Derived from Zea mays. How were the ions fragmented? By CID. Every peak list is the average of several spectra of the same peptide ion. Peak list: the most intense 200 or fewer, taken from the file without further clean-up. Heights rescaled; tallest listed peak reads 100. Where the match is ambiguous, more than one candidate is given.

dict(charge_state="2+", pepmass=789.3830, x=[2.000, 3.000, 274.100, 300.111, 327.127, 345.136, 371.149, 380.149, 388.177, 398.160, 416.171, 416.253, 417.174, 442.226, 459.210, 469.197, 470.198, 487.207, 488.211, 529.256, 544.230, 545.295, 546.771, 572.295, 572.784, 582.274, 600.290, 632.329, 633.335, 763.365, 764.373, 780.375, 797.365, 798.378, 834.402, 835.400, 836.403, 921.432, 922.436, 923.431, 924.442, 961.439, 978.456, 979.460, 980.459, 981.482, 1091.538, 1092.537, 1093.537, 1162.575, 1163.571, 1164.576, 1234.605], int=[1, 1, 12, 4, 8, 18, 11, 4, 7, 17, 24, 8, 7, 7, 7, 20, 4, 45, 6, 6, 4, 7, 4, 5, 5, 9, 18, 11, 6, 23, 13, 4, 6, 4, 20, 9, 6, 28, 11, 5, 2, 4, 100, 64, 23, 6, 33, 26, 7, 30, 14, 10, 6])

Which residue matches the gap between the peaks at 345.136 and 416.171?
Spacing 71.035 -> alanine (A), residue mass 71.037.

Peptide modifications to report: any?
No, none.

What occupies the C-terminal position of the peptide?
R (arginine).

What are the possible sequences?
SADAAALGSAMSEIQR (high, 99%)

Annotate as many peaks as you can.
978.456 y9, 979.460 y9+i, 487.207 b6, 1091.538 y10, 1162.575 y11, 921.432 y8, 1092.537 y10+i, 416.171 b5, 763.365 y6, 980.459 y9+2i, 469.197 b6-H2O, 834.402 y7, 345.136 b4, 600.290 b7, 398.160 b5-H2O, 1163.571 y11+i, 764.373 y6+i, 274.100 b3, 922.436 y8+i, 632.329 y5, 1164.576 y11+2i, 835.400 y7+i, 582.274 b7-H2O, 327.127 b4-H2O, 416.253 y3, 459.210 a6, 388.177 a5, 545.295 y4, 1093.537 y10+2i, 417.174 b5+i, 488.211 b6+i, 633.335 y5+i, 836.403 y7+2i, 797.365 b10-H2O, 923.431 y8+2i, 572.295 a7, 572.784 y11-H2O²⁺, 470.198 b6-H2O+i, 798.378 b10-H2O+i, 780.375 prec-H2O²⁺, 924.442 y8+3i

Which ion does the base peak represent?
The identity of the m/z 978.456 peak is y9: the last 9 residues (GSAMSEIQR), charge 1+.

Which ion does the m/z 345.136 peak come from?
At m/z 345.136 the ion is b4, which denotes the first 4 residues (SADA), charge 1+.

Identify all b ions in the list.
b3, b4, b5, b6 and b7.